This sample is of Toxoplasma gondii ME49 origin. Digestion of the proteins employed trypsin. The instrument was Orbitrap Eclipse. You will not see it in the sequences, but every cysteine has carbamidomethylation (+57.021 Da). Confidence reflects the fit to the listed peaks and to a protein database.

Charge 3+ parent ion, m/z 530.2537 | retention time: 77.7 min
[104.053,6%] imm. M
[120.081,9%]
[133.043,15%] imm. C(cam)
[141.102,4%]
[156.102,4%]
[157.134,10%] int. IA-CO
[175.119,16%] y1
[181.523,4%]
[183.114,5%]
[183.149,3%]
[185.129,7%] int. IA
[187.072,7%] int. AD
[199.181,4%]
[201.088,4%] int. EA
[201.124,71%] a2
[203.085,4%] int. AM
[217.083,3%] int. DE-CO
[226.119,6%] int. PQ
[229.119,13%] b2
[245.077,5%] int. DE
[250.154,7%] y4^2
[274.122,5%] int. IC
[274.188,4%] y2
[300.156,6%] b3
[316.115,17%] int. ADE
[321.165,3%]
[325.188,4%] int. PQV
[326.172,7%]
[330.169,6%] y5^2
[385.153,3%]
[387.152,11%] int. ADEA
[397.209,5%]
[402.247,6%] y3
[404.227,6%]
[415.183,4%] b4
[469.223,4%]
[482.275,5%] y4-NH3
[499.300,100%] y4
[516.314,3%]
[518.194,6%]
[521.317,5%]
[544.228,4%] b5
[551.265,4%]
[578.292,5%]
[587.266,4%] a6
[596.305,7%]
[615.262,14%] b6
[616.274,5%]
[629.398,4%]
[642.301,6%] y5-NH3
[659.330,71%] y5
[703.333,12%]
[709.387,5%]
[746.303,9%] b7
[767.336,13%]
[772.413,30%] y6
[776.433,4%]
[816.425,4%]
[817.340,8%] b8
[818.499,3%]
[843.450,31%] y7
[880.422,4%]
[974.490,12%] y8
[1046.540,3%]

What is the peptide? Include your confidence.
- DIADEAMAICPQVR - 0.99

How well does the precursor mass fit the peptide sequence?
+0.5 ppm, based on a calculated m/z of 530.2534.